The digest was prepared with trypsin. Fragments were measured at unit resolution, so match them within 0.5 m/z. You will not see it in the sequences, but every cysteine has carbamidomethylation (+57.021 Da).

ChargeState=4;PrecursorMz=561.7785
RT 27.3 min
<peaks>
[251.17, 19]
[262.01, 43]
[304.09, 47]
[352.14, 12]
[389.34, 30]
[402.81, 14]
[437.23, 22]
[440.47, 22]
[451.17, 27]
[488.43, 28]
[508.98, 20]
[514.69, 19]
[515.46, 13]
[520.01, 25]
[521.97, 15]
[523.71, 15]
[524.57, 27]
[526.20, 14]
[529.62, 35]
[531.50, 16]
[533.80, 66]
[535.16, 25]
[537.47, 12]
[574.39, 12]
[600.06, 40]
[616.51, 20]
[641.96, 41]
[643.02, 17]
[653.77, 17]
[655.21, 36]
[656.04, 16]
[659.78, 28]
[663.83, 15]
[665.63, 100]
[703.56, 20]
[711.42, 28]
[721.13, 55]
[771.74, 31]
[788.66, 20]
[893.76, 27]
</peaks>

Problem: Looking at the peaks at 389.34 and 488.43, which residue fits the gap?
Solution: The match is valine (V): gap 99.09, residue mass 99.07.

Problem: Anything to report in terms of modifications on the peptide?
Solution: No, there is none to report.

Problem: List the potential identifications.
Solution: LHAHDETNQCHIGDKVTIR
Certainty: near certain
Runners-up: none

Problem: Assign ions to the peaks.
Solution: 389.34 = y3+; 488.43 = y4+; 616.51 = y5+; 788.66 = y7+; 520.01 = y9++; 600.06 = y10++; 721.13 = y12++; 771.74 = y13++; 893.76 = y15++; 641.96 = y16+++; 665.63 = y17+++; 711.42 = y18+++; 251.17 = b2+; 574.39 = b5+; 703.56 = b6+; 402.81 = b7++; 523.71 = b9++

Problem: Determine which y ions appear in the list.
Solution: y3, y4, y5, y7, y9, y10, y12, y13, y15, y16, y17 and y18.

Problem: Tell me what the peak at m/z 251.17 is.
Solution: Ion: b2+. m/z: 251.17. Corresponds to the first 2 residues (LH), charge 1+.